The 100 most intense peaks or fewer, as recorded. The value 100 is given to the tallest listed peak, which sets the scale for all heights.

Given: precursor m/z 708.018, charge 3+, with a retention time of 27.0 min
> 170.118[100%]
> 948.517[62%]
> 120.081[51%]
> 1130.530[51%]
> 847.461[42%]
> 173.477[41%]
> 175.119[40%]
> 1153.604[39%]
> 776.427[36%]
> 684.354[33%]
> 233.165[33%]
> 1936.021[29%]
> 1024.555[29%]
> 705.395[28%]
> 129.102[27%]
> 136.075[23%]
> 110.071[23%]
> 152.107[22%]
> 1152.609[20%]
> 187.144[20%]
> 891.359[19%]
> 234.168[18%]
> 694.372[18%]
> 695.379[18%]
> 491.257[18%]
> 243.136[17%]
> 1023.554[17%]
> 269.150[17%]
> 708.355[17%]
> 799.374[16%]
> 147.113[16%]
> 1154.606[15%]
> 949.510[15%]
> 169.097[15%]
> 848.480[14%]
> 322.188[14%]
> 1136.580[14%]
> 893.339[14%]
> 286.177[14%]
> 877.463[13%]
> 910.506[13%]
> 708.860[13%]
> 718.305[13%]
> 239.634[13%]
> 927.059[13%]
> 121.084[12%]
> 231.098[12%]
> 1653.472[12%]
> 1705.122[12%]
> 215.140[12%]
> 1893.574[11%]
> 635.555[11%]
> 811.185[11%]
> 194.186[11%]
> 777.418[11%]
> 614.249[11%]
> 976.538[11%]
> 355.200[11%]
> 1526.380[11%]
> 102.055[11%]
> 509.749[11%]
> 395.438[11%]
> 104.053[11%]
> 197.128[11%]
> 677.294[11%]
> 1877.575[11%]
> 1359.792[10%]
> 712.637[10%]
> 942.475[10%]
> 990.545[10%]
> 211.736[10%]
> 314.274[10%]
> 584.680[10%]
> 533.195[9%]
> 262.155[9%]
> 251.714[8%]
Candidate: MSESLETDPAITAAK[hydroxyisobutyryl]QSTR
Confidence: uncertain
Competing matches: n/a
What each peak is:
- 102.055: imm(E)
- 104.053: imm(M)
- 175.119: y1
- 491.257: y4
- 677.294: b6
- 705.395: y5
- 776.427: y6
- 847.461: y7
- 893.339: b8
- 948.517: y8

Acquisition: The sample under study is from Mus musculus. Digestion: trypsin. Run on Q Exactive Plus, fragmented with HCD.